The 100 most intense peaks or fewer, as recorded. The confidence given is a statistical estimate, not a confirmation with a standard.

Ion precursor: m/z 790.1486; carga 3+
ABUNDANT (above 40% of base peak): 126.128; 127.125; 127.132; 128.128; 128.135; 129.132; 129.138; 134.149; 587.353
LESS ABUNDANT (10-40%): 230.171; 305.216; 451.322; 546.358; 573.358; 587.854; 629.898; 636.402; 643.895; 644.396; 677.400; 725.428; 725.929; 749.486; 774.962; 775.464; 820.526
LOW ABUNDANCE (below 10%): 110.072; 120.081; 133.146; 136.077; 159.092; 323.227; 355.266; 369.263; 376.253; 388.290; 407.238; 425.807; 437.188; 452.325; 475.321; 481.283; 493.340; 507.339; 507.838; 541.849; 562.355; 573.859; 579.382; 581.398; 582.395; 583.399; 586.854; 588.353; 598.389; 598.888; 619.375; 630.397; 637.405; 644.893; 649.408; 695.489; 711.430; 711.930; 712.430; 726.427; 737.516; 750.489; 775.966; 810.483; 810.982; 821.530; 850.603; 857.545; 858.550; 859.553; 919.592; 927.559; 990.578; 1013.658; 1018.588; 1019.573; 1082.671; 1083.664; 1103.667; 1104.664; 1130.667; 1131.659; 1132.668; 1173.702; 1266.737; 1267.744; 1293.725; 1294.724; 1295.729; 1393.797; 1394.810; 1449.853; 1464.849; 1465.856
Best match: [+304.2071]-K[+304.2071]LYC[+57.0215]IYVAIGQK[+304.2071]
Probability: 99%
Modifications: a TMTpro tag on the N-terminus, a TMTpro tag on K1, carbamidomethylation on C4 and a TMTpro tag on K12
Elemental formula: C92[13C]21H185N19[15N]6O26S
Theoretical neutral mass: 2367.4170 Da
Share of listed intensity explained: 82%
Cleavages seen: 11 of 11
Protein: ATP synthase F(1) complex subunit alpha, mitochondrial (Atp5f1a, Q03265)
Species: Mus musculus
Residues the ladder does not order: none
Explained peaks:
ion	m/z
y1	451.322
y2	579.382
y3	636.402
y4	749.486
y5	820.526
y6	919.592
y7	1082.671
b1	737.516
b1(2+)	369.263
b2	850.603
b2(2+)	425.807
b3	1013.658
b3(2+)	507.339
b4	1173.702
b4(2+)	587.353
b5(2+)	643.895
b6	1449.853
b6(2+)	725.428
b7(2+)	774.962
b8(2+)	810.483
y2-NH3	562.355
y3-NH3	619.375
internal-LYC[+57.0215]	437.188
Imm-Y	136.077
tag ion	305.216
tag reporter	126.128
tag reporter	127.125
tag reporter	127.132
tag reporter	128.128
tag reporter	128.135
tag reporter	129.132
tag reporter	129.138
tag reporter	133.146
tag reporter	134.149
y1 iso1	452.325
b3(2+) iso1	507.838
b4(2+) iso1	587.854
b4(2+) iso2	588.353
y3 iso1	637.405
b5(2+) iso1	644.396
b5(2+) iso2	644.893
b6(2+) iso1	725.929
b6(2+) iso2	726.427
y4 iso1	750.489
b7(2+) iso1	775.464
b7(2+) iso2	775.966
b8(2+) iso1	810.982
y5 iso1	821.530

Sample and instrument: The sample was prepared from Mus musculus. Sample details: material: medial prefrontal cortex. Protease for the digest: trypsin. Spectra from Orbitrap Fusion Lumos.